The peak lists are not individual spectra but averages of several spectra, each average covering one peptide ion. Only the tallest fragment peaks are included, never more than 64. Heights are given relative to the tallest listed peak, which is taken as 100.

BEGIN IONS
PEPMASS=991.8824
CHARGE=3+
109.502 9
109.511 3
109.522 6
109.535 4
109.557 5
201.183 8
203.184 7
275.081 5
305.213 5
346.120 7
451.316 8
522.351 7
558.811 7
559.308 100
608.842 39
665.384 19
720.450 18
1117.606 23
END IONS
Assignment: [iTRAQ8plex]-RTETPLDVLVC[Carbamidomethyl]NAAVYFPTAK[iTRAQ8plex] - probable, 90%
Modifications: an iTRAQ 8-plex tag on the N-terminus, carbamidomethylation on C11 and an iTRAQ 8-plex tag on K21
Bonds covered: 6 of 20
Protein: Protochlorophyllide reductase B, chloroplastic (PORB, P21218)
Taxon: Arabidopsis thaliana
Order taken from the database: R1-D7, V10-F17, P18-T19
Peak annotations: 275.081 -> internal-C[Carbamidomethyl]N, 305.213 -> tag ion, 346.120 -> internal-C[Carbamidomethyl]NA, 451.316 -> y1, 522.351 -> y2, 559.308 -> b7^2, 608.842 -> b8^2, 665.384 -> b9^2, 720.450 -> y4, 1117.606 -> b7

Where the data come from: Sample origin: Arabidopsis thaliana. Spectra were acquired by HCD fragmentation.